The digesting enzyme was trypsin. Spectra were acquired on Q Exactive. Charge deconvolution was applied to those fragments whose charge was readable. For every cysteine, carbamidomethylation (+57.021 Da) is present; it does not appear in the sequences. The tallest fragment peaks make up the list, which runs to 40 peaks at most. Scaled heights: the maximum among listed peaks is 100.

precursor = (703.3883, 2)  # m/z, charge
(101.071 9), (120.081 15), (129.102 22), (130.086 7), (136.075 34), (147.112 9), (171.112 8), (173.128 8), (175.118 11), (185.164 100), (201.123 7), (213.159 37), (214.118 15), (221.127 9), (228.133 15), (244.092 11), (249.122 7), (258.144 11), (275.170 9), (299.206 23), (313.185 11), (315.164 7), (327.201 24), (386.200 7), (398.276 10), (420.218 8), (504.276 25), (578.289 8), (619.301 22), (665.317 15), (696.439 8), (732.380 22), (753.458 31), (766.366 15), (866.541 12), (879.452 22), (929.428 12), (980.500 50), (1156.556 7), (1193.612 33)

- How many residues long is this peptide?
  Residue count: 13.

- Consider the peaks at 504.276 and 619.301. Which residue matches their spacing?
  That is a gap of 115.025, so it matches aspartate (D) (residue mass 115.027).

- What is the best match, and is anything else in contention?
  VLGGVTFLDTQQK [near certain]

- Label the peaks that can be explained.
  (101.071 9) Imm-Q, (120.081 15) Imm-F, (129.102 22) y1-H2O, (130.086 7) y1-NH3, (136.075 34) n/a, (147.112 9) y1, (171.112 8) int. LG, (173.128 8) int. VT-CO, (175.118 11) n/a, (185.164 100) a2, (201.123 7) int. VT, (213.159 37) b2, (214.118 15) int. GGV, (221.127 9) int. TF-CO, (228.133 15) int. LGG, (244.092 11) n/a, (249.122 7) int. TF, (258.144 11) y2-NH3, (275.170 9) y2, (299.206 23) a4, (313.185 11) n/a, (315.164 7) int. GGVT, (327.201 24) b4, (386.200 7) y3-NH3, (398.276 10) n/a, (420.218 8) n/a, (504.276 25) y4, (578.289 8) n/a, (619.301 22) y5, (665.317 15) n/a, (696.439 8) n/a, (732.380 22) y6, (753.458 31) n/a, (766.366 15) n/a, (866.541 12) n/a, (879.452 22) y7, (929.428 12) n/a, (980.500 50) y8, (1156.556 7) n/a, (1193.612 33) y11